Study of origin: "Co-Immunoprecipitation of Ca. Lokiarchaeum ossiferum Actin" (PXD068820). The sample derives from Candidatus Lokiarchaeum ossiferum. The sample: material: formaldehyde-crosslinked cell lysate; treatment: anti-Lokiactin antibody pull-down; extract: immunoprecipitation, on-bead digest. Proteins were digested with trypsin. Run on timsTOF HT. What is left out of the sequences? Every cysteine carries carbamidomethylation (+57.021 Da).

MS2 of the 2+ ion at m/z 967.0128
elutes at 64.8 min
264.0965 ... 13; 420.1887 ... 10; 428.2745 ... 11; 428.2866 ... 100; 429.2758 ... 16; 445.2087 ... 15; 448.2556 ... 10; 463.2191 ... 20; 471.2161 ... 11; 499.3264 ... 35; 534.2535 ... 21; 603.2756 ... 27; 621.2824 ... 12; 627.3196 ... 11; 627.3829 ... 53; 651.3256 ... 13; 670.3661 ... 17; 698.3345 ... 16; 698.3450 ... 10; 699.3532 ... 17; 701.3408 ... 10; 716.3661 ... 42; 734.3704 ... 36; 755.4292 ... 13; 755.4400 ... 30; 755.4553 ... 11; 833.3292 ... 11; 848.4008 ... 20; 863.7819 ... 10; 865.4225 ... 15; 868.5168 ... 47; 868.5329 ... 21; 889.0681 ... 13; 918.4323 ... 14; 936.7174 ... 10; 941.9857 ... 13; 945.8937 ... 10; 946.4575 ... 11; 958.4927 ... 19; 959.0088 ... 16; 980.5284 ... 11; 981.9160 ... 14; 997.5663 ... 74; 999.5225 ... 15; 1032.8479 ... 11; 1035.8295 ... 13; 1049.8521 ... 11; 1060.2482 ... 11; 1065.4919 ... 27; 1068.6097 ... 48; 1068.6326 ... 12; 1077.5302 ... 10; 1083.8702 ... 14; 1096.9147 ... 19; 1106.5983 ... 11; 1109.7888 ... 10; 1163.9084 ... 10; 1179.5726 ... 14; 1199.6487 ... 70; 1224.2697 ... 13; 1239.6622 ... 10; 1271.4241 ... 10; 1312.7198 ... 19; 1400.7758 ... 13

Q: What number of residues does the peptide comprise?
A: Its length is 18 residues.

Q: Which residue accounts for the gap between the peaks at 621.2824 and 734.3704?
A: Gap: 113.0880 | Match: leucine or isoleucine (L/I) | Residue mass: 113.0841

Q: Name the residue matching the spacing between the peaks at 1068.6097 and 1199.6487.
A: gap=131.0390; residue=methionine (M); residue mass=131.0405

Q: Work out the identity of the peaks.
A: 428.2866 -> y4, 499.3264 -> y5, 627.3829 -> y6, 755.4400 -> y7, 868.5329 -> y8, 997.5663 -> y9, 1068.6097 -> y10, 1199.6487 -> y11, 1312.7198 -> y12, 463.2191 -> b4, 534.2535 -> b5, 621.2824 -> b6, 734.3704 -> b7, 865.4225 -> b8, 1065.4919 -> b10, 980.5284 -> y9-NH3, 445.2087 -> b4-H2O, 603.2756 -> b6-H2O, 716.3661 -> b7-H2O, 918.4323 -> b9-H2O, 958.4927 -> p-NH3^2+

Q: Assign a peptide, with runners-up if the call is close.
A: FDVTASLMAEIQQAPALK (high, 99%)

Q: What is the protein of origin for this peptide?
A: Uncharacterized protein (NEF87_004051, A0ABY6HWK5), residues 343 to 360.